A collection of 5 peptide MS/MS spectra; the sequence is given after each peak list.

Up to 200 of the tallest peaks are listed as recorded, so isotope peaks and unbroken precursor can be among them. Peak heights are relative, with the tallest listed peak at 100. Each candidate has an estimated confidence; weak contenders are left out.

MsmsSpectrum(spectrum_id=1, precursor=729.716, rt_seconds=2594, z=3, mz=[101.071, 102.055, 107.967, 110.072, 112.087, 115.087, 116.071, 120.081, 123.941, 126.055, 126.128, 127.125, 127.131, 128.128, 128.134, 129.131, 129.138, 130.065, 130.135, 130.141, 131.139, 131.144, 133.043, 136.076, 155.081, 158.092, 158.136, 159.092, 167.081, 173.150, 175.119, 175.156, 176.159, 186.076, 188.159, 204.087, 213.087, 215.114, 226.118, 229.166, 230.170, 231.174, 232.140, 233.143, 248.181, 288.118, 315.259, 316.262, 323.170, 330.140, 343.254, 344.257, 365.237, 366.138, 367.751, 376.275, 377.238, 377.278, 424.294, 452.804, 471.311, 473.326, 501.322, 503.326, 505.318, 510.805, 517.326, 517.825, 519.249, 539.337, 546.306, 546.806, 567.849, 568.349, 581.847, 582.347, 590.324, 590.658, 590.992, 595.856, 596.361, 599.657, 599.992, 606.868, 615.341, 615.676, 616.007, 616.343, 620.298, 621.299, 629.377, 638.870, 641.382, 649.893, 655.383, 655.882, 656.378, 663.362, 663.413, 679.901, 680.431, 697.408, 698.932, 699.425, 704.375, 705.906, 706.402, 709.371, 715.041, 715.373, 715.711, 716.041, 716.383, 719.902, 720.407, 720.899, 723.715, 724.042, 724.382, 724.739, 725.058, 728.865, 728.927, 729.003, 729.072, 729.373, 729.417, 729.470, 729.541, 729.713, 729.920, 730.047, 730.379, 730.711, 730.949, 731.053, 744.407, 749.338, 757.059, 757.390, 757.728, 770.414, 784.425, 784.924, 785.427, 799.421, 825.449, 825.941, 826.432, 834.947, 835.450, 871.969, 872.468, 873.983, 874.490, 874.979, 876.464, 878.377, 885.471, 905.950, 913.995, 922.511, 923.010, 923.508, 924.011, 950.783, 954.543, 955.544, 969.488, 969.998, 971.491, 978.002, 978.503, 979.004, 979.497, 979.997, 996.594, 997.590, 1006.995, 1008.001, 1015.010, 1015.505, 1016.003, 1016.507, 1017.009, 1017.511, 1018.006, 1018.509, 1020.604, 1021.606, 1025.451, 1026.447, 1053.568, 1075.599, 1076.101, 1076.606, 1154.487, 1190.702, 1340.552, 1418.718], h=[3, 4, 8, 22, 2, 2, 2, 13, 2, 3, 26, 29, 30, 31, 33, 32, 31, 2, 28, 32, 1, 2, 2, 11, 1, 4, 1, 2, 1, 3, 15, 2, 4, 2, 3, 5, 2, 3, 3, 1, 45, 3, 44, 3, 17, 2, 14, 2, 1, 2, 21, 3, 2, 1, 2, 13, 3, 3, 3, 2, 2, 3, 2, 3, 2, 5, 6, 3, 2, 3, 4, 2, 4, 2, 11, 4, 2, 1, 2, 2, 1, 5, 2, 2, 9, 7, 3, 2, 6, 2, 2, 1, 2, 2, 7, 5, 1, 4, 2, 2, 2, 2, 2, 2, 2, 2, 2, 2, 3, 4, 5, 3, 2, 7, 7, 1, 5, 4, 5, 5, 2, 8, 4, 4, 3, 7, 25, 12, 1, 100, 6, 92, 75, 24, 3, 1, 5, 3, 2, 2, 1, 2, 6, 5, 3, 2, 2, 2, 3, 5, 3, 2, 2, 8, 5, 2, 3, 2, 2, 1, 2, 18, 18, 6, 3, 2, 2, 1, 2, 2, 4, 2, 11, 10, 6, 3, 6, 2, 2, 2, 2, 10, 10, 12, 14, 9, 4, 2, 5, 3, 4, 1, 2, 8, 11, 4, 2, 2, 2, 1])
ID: (tmt)-FK(tmt)LGEEFEETTADGR
Certainty: very strong
Calculated monoisotopic mass: 2186.1261 Da; Matched intensity: 60%; Backbone bonds with an ion: 13 of 14; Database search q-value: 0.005
Fragment assignments: 175.12 -> y1, 232.14 -> y2, 519.25 -> y5, 620.30 -> y6, 749.34 -> y7, 878.38 -> y8, 1025.45 -> y9, 1154.49 -> y10, 1340.55 -> y12, 905.95 -> y14^2, 377.24 -> b1, 367.75 -> b2^2, 424.29 -> b3^2, 452.80 -> b4^2, 517.33 -> b5^2, 581.85 -> b6^2, 655.38 -> b7^2, 719.90 -> b8^2, 784.43 -> b9^2, 834.95 -> b10^2, 885.47 -> b11^2, 978.50 -> b13^2, 158.09 -> y1-NH3, 215.11 -> y2-NH3, 330.14 -> y3-NH3, 825.94 -> b10-H2O^2, 826.43 -> b10-NH3^2, 876.46 -> b11-H2O^2, 969.49 -> b13-H2O^2, 723.72 -> p-H2O^3, 729.71 -> p^3, 288.12 -> int(TAD), 102.06 -> imm(E), 112.09 -> imm(R-NH3), 120.08 -> imm(F), 230.17 -> whole tag, 126.13 -> reporter, 127.13 -> reporter, 127.13 -> reporter, 128.13 -> reporter, 128.13 -> reporter, 129.13 -> reporter, 129.14 -> reporter, 130.14 -> reporter, 130.14 -> reporter, 131.14 -> reporter, 131.14 -> reporter, 231.17 -> whole tag isotope, 233.14 -> y2 isotope, 517.83 -> b5^2 isotope, 582.35 -> b6^2 isotope, 621.30 -> y6 isotope, 655.88 -> b7^2 isotope, 656.38 -> b7^2 2nd isotope, 720.41 -> b8^2 isotope, 730.05 -> p^3 isotope, 730.38 -> p^3 2nd isotope, 730.71 -> p^3 3rd isotope, 784.92 -> b9^2 isotope, 785.43 -> b9^2 2nd isotope, 835.45 -> b10^2 isotope, 970.00 -> b13-H2O^2 isotope, 979.00 -> b13^2 isotope, 979.50 -> b13^2 2nd isotope, 980.00 -> b13^2 3rd isotope, 1026.45 -> y9 isotope

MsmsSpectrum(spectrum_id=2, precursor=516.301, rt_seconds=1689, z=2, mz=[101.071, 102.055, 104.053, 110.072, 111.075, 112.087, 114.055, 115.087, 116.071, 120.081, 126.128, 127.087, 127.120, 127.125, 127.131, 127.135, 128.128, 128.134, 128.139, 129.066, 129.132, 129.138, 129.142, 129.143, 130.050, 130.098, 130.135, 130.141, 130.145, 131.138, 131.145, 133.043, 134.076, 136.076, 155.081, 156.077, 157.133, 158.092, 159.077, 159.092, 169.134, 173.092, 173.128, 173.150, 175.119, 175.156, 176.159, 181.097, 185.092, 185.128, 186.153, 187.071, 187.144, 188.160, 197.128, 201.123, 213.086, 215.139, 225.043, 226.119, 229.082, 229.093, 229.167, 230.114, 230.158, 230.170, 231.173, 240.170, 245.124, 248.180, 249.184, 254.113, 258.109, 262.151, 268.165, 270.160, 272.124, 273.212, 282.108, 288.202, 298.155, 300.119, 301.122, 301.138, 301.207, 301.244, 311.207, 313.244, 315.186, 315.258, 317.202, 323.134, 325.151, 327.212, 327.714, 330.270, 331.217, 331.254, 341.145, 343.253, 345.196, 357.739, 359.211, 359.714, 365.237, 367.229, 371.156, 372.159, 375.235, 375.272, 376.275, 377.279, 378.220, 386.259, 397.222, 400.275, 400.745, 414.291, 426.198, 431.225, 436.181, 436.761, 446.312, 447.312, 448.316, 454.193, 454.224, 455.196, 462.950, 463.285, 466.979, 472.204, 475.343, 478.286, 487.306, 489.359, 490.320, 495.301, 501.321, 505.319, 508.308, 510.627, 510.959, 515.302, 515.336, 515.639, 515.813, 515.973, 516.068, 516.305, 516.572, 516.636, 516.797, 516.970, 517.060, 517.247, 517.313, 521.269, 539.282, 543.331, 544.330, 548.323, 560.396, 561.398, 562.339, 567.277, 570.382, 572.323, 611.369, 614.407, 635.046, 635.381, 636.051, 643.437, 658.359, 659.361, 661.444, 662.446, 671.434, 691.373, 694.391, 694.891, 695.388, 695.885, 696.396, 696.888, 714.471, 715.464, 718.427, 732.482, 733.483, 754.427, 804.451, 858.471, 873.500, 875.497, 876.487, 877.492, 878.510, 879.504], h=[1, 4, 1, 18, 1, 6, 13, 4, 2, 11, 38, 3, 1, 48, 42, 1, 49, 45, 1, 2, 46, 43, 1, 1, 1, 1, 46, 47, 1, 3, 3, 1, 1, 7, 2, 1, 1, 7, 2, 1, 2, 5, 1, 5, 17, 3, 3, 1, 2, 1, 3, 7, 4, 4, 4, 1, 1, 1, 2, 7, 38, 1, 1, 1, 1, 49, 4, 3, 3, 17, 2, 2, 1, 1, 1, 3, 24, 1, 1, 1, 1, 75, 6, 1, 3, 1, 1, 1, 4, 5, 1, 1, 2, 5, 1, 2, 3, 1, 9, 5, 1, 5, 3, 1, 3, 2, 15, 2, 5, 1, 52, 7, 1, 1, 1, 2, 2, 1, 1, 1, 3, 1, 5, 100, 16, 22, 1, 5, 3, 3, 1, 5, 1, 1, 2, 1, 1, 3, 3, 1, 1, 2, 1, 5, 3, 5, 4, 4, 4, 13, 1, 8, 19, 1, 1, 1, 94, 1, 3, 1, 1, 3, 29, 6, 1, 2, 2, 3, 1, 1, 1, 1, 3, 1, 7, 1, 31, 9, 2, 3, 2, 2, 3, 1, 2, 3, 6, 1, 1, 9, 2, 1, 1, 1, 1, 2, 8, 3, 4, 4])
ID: (ac)-ADAATIAK(tmt)
Certainty: very strong
Calculated monoisotopic mass: 1030.5862 Da; Matched intensity: 66%; Backbone bonds with an ion: 7 of 7; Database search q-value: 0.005
Fragment assignments: 376.28 -> y1, 447.31 -> y2, 560.40 -> y3, 661.44 -> y4, 732.48 -> y5, 114.06 -> b1, 229.08 -> b2, 300.12 -> b3, 371.16 -> b4, 472.20 -> b5, 643.44 -> y4-H2O, 714.47 -> y5-H2O, 357.74 -> y5-H2O^2, 282.11 -> b3-H2O, 454.19 -> b5-H2O, 567.28 -> b6-H2O, 272.12 -> a3, 155.08 -> int(AT-H2O), 157.13 -> int(IA-CO), 159.08 -> int(DA-CO), 173.09 -> int(AT), 185.13 -> int(IA), 187.07 -> int(DA), 187.14 -> int(TI-CO), 197.13 -> int(TI-H2O), 215.14 -> int(TI), 258.11 -> int(DAA), 230.17 -> whole tag, 126.13 -> reporter, 127.12 -> reporter, 127.13 -> reporter, 127.13 -> reporter, 127.14 -> reporter, 128.13 -> reporter, 128.13 -> reporter, 128.14 -> reporter, 129.13 -> reporter, 129.14 -> reporter, 129.14 -> reporter, 129.14 -> reporter, 130.14 -> reporter, 130.14 -> reporter, 130.15 -> reporter, 131.14 -> reporter, 131.15 -> reporter, 231.17 -> whole tag isotope, 301.12 -> b3 isotope, 372.16 -> b4 isotope, 377.28 -> y1 isotope, 448.32 -> y2 isotope, 455.20 -> b5-H2O isotope, 561.40 -> y3 isotope, 662.45 -> y4 isotope, 733.48 -> y5 isotope

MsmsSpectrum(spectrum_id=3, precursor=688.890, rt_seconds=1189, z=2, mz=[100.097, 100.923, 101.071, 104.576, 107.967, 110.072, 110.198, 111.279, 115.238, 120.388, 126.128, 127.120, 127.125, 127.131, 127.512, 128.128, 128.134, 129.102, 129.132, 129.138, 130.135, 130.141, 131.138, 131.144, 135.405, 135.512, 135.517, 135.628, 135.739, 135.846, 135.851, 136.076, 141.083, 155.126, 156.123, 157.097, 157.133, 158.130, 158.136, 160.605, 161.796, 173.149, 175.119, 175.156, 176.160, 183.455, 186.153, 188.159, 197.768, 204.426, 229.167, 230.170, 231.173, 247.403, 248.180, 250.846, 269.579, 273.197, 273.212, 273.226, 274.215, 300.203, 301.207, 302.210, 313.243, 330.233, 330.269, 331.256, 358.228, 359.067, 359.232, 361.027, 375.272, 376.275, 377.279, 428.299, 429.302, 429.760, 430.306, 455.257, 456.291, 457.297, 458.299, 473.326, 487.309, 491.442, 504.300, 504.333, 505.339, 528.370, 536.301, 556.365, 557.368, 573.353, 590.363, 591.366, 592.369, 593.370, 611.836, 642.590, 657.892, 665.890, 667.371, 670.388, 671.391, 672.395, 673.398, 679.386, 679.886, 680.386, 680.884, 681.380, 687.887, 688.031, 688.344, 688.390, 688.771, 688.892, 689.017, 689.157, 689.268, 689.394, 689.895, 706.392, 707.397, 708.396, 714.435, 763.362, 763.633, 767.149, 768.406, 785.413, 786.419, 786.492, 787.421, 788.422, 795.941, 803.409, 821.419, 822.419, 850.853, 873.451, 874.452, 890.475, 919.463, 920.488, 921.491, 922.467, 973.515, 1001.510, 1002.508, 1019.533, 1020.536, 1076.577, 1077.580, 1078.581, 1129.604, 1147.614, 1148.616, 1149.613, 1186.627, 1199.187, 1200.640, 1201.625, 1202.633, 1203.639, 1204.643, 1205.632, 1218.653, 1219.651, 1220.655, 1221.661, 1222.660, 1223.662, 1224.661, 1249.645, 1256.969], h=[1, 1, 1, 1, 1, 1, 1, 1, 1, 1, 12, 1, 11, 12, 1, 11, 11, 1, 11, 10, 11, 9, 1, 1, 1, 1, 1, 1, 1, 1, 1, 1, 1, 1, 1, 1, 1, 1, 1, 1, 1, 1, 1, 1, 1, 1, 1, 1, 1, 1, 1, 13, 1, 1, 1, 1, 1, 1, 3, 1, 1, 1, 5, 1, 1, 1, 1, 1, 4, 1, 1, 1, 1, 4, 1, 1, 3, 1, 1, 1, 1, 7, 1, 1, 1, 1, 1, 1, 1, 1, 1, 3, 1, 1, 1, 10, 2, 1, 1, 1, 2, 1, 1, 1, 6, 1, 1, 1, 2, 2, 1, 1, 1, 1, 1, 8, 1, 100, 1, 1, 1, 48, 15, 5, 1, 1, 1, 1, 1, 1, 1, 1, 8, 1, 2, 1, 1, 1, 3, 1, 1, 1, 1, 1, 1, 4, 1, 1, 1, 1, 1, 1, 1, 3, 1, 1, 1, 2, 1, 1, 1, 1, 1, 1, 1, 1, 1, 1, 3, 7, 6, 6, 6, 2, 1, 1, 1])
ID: (tmt)-AGVVDDSQK(tmt)
Certainty: very strong
Calculated monoisotopic mass: 1375.7713 Da; Matched intensity: 69%; Backbone bonds with an ion: 8 of 8; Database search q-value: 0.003
Fragment assignments: 376.28 -> y1, 504.33 -> y2, 591.37 -> y3, 706.39 -> y4, 821.42 -> y5, 920.49 -> y6, 1076.58 -> y8, 301.21 -> b1, 358.23 -> b2, 457.30 -> b3, 556.37 -> b4, 671.39 -> b5, 786.42 -> b6, 873.45 -> b7, 1001.51 -> b8, 487.31 -> y2-NH3, 573.35 -> y3-H2O, 803.41 -> y5-H2O, 768.41 -> b6-H2O, 273.21 -> a1, 330.23 -> a2, 429.30 -> a3, 528.37 -> a4, 973.52 -> a8, 679.89 -> p-H2O^2, 688.89 -> p^2, 129.10 -> int(GV-CO), 157.10 -> int(GV), 101.07 -> imm(Q), 230.17 -> whole tag, 126.13 -> reporter, 127.12 -> reporter, 127.13 -> reporter, 127.13 -> reporter, 128.13 -> reporter, 128.13 -> reporter, 129.13 -> reporter, 129.14 -> reporter, 130.14 -> reporter, 130.14 -> reporter, 131.14 -> reporter, 131.14 -> reporter, 231.17 -> whole tag isotope, 274.22 -> a1 isotope, 302.21 -> b1 isotope, 359.23 -> b2 isotope, 377.28 -> y1 isotope, 430.31 -> a3 isotope, 458.30 -> b3 isotope, 505.34 -> y2 isotope, 557.37 -> b4 isotope, 592.37 -> y3 isotope, 593.37 -> y3 2nd isotope, 672.40 -> b5 isotope, 673.40 -> b5 2nd isotope, 680.39 -> p-H2O^2 isotope, 680.88 -> p-H2O^2 2nd isotope, 681.38 -> p-H2O^2 3rd isotope, 707.40 -> y4 isotope, 708.40 -> y4 2nd isotope, 787.42 -> b6 isotope, 788.42 -> b6 2nd isotope, 822.42 -> y5 isotope, 874.45 -> b7 isotope, 921.49 -> y6 isotope, 1002.51 -> b8 isotope, 1077.58 -> y8 isotope, 1078.58 -> y8 2nd isotope

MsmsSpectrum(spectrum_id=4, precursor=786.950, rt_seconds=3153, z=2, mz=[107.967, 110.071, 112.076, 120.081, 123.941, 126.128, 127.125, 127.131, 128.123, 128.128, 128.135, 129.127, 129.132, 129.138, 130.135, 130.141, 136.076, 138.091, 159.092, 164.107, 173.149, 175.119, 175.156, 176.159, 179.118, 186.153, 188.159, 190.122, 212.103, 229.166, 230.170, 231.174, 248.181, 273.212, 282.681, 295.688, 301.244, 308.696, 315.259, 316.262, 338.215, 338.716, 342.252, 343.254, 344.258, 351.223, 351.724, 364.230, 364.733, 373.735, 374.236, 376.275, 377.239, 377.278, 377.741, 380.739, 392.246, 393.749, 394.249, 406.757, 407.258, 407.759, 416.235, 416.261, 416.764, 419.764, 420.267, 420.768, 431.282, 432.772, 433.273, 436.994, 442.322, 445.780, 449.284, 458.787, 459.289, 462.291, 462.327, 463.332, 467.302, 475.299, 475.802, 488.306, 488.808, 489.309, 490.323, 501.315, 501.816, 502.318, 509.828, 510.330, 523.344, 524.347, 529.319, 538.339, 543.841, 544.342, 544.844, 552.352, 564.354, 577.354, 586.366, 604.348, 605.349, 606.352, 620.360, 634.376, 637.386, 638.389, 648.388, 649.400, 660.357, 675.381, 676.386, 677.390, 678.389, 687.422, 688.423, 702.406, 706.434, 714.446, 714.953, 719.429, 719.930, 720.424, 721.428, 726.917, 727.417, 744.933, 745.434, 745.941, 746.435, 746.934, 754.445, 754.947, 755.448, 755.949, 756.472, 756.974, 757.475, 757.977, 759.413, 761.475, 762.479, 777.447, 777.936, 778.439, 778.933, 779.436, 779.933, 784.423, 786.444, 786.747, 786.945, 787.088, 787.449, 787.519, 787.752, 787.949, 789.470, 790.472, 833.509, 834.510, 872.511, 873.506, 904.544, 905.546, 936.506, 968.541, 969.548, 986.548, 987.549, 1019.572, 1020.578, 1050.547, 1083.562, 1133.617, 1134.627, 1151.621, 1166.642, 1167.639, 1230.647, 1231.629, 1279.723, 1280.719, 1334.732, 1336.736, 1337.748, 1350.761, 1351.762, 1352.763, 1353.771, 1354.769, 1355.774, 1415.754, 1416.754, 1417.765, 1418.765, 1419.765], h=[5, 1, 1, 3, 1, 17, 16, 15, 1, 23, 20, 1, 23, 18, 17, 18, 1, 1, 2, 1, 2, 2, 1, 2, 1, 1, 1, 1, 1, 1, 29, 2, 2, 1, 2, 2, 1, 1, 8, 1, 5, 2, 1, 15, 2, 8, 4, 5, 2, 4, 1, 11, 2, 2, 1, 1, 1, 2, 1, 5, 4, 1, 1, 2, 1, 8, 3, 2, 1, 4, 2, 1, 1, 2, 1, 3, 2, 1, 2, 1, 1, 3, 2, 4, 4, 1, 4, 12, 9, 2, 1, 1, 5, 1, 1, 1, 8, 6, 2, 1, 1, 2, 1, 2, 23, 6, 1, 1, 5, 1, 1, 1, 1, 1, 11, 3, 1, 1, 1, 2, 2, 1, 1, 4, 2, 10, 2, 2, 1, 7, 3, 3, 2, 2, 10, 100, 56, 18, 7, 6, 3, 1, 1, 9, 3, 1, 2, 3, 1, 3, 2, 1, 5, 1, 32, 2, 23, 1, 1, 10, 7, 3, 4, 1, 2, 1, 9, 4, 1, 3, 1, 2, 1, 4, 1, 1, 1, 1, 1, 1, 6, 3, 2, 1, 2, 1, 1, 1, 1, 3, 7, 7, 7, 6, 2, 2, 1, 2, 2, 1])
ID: (tmt)-LFDAIM(ox)NFK(tmt)
Certainty: strong
Calculated monoisotopic mass: 1571.8787 Da; Matched intensity: 67%; Backbone bonds with an ion: 8 of 8; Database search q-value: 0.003
Fragment assignments: 376.28 -> y1, 523.34 -> y2, 637.39 -> y3, 784.42 -> y4, 968.54 -> y6, 1083.56 -> y7, 1230.65 -> y8, 343.25 -> b1, 490.32 -> b2, 605.35 -> b3, 676.39 -> b4, 789.47 -> b5, 936.51 -> b6, 1050.55 -> b7, 620.36 -> y3-NH3, 720.42 -> y4-CH4SO, 833.51 -> y5-CH4SO, 904.54 -> y6-CH4SO, 1019.57 -> y7-CH4SO, 1166.64 -> y8-CH4SO, 872.51 -> b6-CH4SO, 986.55 -> b7-CH4SO, 1133.62 -> b8-CH4SO, 315.26 -> a1, 462.33 -> a2, 577.35 -> a3, 648.39 -> a4, 761.48 -> a5, 754.95 -> p-CH4SO^2, 777.94 -> p-H2O^2, 778.44 -> p-NH3^2, 786.95 -> p^2, 120.08 -> imm(F), 230.17 -> whole tag, 126.13 -> reporter, 127.13 -> reporter, 127.13 -> reporter, 128.12 -> reporter, 128.13 -> reporter, 128.14 -> reporter, 129.13 -> reporter, 129.13 -> reporter, 129.14 -> reporter, 130.14 -> reporter, 130.14 -> reporter, 231.17 -> whole tag isotope, 316.26 -> a1 isotope, 344.26 -> b1 isotope, 377.28 -> y1 isotope, 463.33 -> a2 isotope, 524.35 -> y2 isotope, 606.35 -> b3 isotope, 638.39 -> y3 isotope, 677.39 -> b4 isotope, 678.39 -> b4 2nd isotope, 721.43 -> y4-CH4SO isotope, 755.45 -> p-CH4SO^2 isotope, 755.95 -> p-CH4SO^2 2nd isotope, 762.48 -> a5 isotope, 787.45 -> p^2 isotope, 787.95 -> p^2 2nd isotope, 790.47 -> b5 isotope, 834.51 -> y5-CH4SO isotope, 873.51 -> b6-CH4SO isotope, 905.55 -> y6-CH4SO isotope, 969.55 -> y6 isotope, 987.55 -> b7-CH4SO isotope, 1020.58 -> y7-CH4SO isotope, 1134.63 -> b8-CH4SO isotope, 1167.64 -> y8-CH4SO isotope

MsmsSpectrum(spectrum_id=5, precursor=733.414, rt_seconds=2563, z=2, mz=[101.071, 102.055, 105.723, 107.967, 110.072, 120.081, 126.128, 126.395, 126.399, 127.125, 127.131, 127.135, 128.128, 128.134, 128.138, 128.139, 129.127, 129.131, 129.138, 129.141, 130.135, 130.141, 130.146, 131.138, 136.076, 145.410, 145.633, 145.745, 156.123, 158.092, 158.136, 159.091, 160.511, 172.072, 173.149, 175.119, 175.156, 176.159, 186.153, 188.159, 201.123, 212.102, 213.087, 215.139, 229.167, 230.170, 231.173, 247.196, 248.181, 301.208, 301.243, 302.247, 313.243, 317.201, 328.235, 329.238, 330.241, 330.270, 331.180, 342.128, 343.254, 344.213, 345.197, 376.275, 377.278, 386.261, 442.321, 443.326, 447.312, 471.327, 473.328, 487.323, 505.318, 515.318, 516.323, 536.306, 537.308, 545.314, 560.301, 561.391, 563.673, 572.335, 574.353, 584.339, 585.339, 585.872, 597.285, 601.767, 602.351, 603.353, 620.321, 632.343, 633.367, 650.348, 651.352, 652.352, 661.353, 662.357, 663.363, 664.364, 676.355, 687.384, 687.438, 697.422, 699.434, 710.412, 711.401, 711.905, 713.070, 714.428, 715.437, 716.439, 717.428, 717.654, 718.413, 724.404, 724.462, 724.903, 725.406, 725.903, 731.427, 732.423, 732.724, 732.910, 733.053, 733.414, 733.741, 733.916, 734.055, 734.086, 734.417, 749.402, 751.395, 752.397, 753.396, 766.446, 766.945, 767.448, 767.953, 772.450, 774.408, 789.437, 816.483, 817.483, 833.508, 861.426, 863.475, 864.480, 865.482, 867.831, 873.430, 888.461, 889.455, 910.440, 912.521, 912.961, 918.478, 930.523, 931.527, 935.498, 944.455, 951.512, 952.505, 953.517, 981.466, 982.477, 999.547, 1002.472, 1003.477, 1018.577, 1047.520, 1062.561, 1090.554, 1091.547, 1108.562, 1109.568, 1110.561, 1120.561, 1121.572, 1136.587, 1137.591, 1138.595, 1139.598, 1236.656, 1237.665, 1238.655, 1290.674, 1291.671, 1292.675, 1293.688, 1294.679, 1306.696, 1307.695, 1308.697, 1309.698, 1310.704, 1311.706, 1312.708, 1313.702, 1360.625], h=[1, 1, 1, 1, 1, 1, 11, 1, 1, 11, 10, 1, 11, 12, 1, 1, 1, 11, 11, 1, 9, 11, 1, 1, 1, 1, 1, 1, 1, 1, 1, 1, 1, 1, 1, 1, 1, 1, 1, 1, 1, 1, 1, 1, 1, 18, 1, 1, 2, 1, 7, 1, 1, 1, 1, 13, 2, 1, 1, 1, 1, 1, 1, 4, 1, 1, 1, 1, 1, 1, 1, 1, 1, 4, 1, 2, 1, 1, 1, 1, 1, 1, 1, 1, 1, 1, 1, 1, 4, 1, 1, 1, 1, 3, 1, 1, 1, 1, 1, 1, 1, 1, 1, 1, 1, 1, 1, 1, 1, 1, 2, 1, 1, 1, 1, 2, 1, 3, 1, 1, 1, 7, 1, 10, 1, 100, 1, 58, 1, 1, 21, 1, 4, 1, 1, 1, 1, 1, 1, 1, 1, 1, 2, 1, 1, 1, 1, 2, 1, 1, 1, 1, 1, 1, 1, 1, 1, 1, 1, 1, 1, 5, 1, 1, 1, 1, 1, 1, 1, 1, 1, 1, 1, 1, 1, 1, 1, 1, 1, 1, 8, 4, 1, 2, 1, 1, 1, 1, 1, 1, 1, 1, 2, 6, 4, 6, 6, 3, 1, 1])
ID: (tmt)-VWSLTNC(cam)K(tmt)
Certainty: very strong
Calculated monoisotopic mass: 1464.8165 Da; Matched intensity: 81%; Backbone bonds with an ion: 7 of 7; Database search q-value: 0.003
Fragment assignments: 376.28 -> y1, 536.31 -> y2, 650.35 -> y3, 751.40 -> y4, 864.48 -> y5, 951.51 -> y6, 1137.59 -> y7, 329.24 -> b1, 515.32 -> b2, 602.35 -> b3, 715.44 -> b4, 816.48 -> b5, 930.52 -> b6, 1090.55 -> b7, 632.34 -> y3-H2O, 1120.56 -> y7-NH3, 584.34 -> b3-H2O, 697.42 -> b4-H2O, 912.52 -> b6-H2O, 301.24 -> a1, 487.32 -> a2, 574.35 -> a3, 687.44 -> a4, 1062.56 -> a7, 724.40 -> p-H2O^2, 724.90 -> p-NH3^2, 733.41 -> p^2, 201.12 -> int(SL), 215.14 -> int(LT), 159.09 -> imm(W), 230.17 -> whole tag, 126.13 -> reporter, 127.13 -> reporter, 127.13 -> reporter, 127.14 -> reporter, 128.13 -> reporter, 128.13 -> reporter, 128.14 -> reporter, 128.14 -> reporter, 129.13 -> reporter, 129.13 -> reporter, 129.14 -> reporter, 129.14 -> reporter, 130.14 -> reporter, 130.14 -> reporter, 130.15 -> reporter, 131.14 -> reporter, 231.17 -> whole tag isotope, 302.25 -> a1 isotope, 330.24 -> b1 isotope, 377.28 -> y1 isotope, 516.32 -> b2 isotope, 537.31 -> y2 isotope, 585.34 -> b3-H2O isotope, 603.35 -> b3 isotope, 651.35 -> y3 isotope, 652.35 -> y3 2nd isotope, 716.44 -> b4 isotope, 725.41 -> p-NH3^2 isotope, 725.90 -> p-NH3^2 2nd isotope, 733.92 -> p^2 isotope, 734.42 -> p^2 2nd isotope, 752.40 -> y4 isotope, 753.40 -> y4 2nd isotope, 817.48 -> b5 isotope, 865.48 -> y5 isotope, 931.53 -> b6 isotope, 1121.57 -> y7-NH3 isotope, 1138.60 -> y7 isotope, 1139.60 -> y7 2nd isotope

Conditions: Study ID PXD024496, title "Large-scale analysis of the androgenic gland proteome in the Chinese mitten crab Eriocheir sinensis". Sample origin: Eriocheir sinensis. Proteome profiling of the androgenic gland of the Chinese mitten crab, part of a genome project that combined multiple omics to study sexual development. Androgenic gland samples from three crabs were analysed with no experimental groups. The proteins were cleaved with trypsin. Acquisition: HCD on Q Exactive HF.